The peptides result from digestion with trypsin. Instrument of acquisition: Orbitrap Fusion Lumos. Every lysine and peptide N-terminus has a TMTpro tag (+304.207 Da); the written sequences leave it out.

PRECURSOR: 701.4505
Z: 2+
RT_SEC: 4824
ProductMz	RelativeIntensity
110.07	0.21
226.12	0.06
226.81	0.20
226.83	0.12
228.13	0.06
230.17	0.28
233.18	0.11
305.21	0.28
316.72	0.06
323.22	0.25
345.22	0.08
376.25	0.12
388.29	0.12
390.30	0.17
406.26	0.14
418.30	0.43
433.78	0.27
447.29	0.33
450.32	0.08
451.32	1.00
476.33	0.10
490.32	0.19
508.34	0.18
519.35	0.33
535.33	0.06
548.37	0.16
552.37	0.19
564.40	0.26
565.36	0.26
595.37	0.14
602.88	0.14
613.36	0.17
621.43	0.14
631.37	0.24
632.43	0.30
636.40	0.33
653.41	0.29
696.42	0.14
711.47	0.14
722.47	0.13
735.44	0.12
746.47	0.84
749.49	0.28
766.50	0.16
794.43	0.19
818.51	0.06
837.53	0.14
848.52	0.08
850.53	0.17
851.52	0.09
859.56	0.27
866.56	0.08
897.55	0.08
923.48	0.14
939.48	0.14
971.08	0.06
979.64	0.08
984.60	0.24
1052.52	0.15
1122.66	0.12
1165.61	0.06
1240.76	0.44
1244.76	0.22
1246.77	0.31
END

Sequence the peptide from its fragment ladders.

Precursor neutral mass is 1400.886 Da (m/z 701.4505, charge state 2+).

y ions, from the C-terminus, starting at water plus a proton (19.018):
y1 451.32: +432.30 = K(+304.21)
y2 552.37: +101.05 = T
y3 653.41: +101.04 = T
y4 766.50: +113.09 = L/I
y5 837.53: +71.03 = A
y6 984.60: +147.07 = F
End of the y ladder to MH+: 417.29 = L/I with the terminal +304.21

b series, read from the N-terminus, starting from a proton (1.007):
b1 418.30: +417.29 = L/I with the terminal +304.21
b2 565.36: +147.06 = F
b3 636.40: +71.04 = A
b4 749.49: +113.09 = L/I
b5 850.53: +101.04 = T
MH+ less water exceeds the last b ion by 533.35, corresponding to perhaps K(+304.21) + T (order unknown)

The matching sequence is LFALTTK, which has a calculated mass of 1400.889 Da. Note that the steps do not separate L from I.

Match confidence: 99%
Labelled peaks: tag ion at 305.21; a_1 at 390.30; b_1 at 418.30; y_1 at 451.32; y_2 at 552.37; b_2 at 565.36; b_3 at 636.40; y_3 at 653.41; b_4 at 749.49; y_4 at 766.50; y_5 at 837.53; b_5 at 850.53; y_6 at 984.60
Likely also present: KEIPQWFIK (3+), giving y_2 at 564.40; y_3 at 711.47; b_2 at 866.56; y_4 at 897.55; b_3 at 979.64; y_6 at 1122.66